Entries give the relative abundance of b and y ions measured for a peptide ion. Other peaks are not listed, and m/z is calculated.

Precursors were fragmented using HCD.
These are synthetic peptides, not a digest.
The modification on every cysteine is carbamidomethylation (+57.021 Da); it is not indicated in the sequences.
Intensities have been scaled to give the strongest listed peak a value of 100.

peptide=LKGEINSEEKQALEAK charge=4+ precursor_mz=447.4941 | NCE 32
147.113 (rel. 54) [y1]
214.629 (rel. 2) [b4++]
218.150 (rel. 100) [y2]
230.642 (rel. 2) [y4++]
242.186 (rel. 21) [b2]
271.171 (rel. 1) [b5++]
299.208 (rel. 4) [b3]
328.192 (rel. 6) [b6++]
330.190 (rel. 9) [y6++]
347.193 (rel. 35) [y3]
394.237 (rel. 13) [y7++]
428.250 (rel. 51) [b4]
443.233 (rel. 2) [b12+++]
458.759 (rel. 20) [y8++]
460.277 (rel. 34) [y4]
531.314 (rel. 43) [y5]
541.334 (rel. 19) [b5]
547.621 (rel. 2) [b15+++]
558.628 (rel. 2) [y15+++]
564.798 (rel. 2) [b10++]
566.796 (rel. 56) [y10++]
623.817 (rel. 17) [y11++]
628.828 (rel. 3) [b11++]
655.377 (rel. 8) [b6]
659.372 (rel. 34) [y6]
664.346 (rel. 4) [b12++]
742.409 (rel. 4) [b7]
773.391 (rel. 2) [y14++]
787.467 (rel. 13) [y7]
916.510 (rel. 9) [y8]
1000.495 (rel. 4) [b9]
1045.552 (rel. 2) [y9]

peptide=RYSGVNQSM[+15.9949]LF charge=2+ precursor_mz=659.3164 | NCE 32
166.086 (rel. 21) [y1]
279.170 (rel. 35) [y2]
282.150 (rel. 4) [b5++]
320.172 (rel. 8) [b2]
339.172 (rel. 12) [b6++]
403.201 (rel. 18) [b7++]
407.204 (rel. 8) [b3]
426.206 (rel. 7) [y3]
446.717 (rel. 24) [b8++]
464.225 (rel. 17) [b4]
520.235 (rel. 6) [b9++]
563.294 (rel. 69) [b5]
677.337 (rel. 58) [b6]
805.395 (rel. 66) [b7]
892.427 (rel. 42) [b8]
1039.463 (rel. 100) [b9]
1152.547 (rel. 10) [b10]

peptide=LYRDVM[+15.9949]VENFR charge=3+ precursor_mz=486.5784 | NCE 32
175.119 (rel. 27) [y1]
217.132 (rel. 1) [b3++]
274.645 (rel. 13) [b4++]
277.155 (rel. 2) [b2]
322.187 (rel. 15) [y2]
324.179 (rel. 6) [b5++]
332.674 (rel. 1) [y5++]
397.697 (rel. 16) [b6++]
406.192 (rel. 2) [y6++]
436.230 (rel. 75) [y3]
548.283 (rel. 51) [b4]
565.273 (rel. 100) [y4]
591.290 (rel. 28) [y9++]
647.351 (rel. 63) [b5]
664.341 (rel. 88) [y5]
672.822 (rel. 70) [y10++]
794.387 (rel. 39) [b6]
811.377 (rel. 6) [y6]
893.455 (rel. 5) [b7]
910.445 (rel. 1) [y7]
1025.472 (rel. 1) [y8]

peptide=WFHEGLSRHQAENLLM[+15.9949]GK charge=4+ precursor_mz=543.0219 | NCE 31
147.113 (rel. 26) [y1]
204.134 (rel. 44) [y2]
334.155 (rel. 7) [b2]
351.170 (rel. 74) [y3]
384.190 (rel. 26) [b9+++]
426.876 (rel. 23) [b10+++]
450.555 (rel. 12) [b11+++]
464.254 (rel. 100) [y4]
471.214 (rel. 9) [b3]
493.569 (rel. 8) [b12+++]
531.583 (rel. 9) [b13+++]
569.278 (rel. 12) [b14+++]
575.781 (rel. 11) [b9++]
577.338 (rel. 34) [y5]
612.644 (rel. 56) [y16+++]
639.810 (rel. 32) [b10++]
661.667 (rel. 11) [y17+++]
675.329 (rel. 28) [b11++]
691.381 (rel. 46) [y6]
700.359 (rel. 28) [y12++]
739.850 (rel. 24) [b12++]
785.412 (rel. 25) [y14++]
796.871 (rel. 56) [b13++]
820.423 (rel. 12) [y7]
849.933 (rel. 30) [y15++]
853.413 (rel. 20) [b14++]

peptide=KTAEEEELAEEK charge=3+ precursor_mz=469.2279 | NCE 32
147.113 (rel. 16) [y1]
215.618 (rel. 1) [b4++]
230.150 (rel. 4) [b2]
238.621 (rel. 3) [y4++]
276.155 (rel. 38) [y2]
280.140 (rel. 1) [b5++]
295.163 (rel. 5) [y5++]
301.187 (rel. 7) [b3]
344.661 (rel. 1) [b6++]
405.198 (rel. 19) [y3]
409.182 (rel. 1) [b7++]
430.230 (rel. 17) [b4]
476.235 (rel. 100) [y4]
559.272 (rel. 29) [b5]
589.319 (rel. 53) [y5]
688.315 (rel. 28) [b6]
718.362 (rel. 22) [y6]
817.357 (rel. 31) [b7]
847.404 (rel. 4) [y7]
930.441 (rel. 3) [b8]

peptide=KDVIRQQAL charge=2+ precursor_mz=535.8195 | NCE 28
132.102 (rel. 7) [y1]
203.139 (rel. 9) [y2]
244.129 (rel. 16) [b2]
331.198 (rel. 2) [y3]
343.198 (rel. 10) [b3]
370.724 (rel. 3) [b6++]
434.754 (rel. 22) [b7++]
456.282 (rel. 29) [b4]
459.256 (rel. 2) [y4]
470.272 (rel. 63) [b8++]
612.383 (rel. 6) [b5]
615.357 (rel. 22) [y5]
728.441 (rel. 31) [y6]
740.441 (rel. 6) [b6]
827.510 (rel. 55) [y7]
868.500 (rel. 8) [b7]
939.537 (rel. 5) [b8]
942.537 (rel. 100) [y8]

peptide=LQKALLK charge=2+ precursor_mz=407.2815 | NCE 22
147.113 (rel. 23) [y1]
242.150 (rel. 47) [b2]
260.197 (rel. 9) [y2]
286.710 (rel. 1) [y5++]
350.739 (rel. 16) [y6++]
370.245 (rel. 1) [b3]
373.281 (rel. 4) [y3]
441.282 (rel. 4) [b4]
444.318 (rel. 22) [y4]
554.366 (rel. 11) [b5]
572.413 (rel. 100) [y5]
667.450 (rel. 18) [b6]
700.472 (rel. 20) [y6]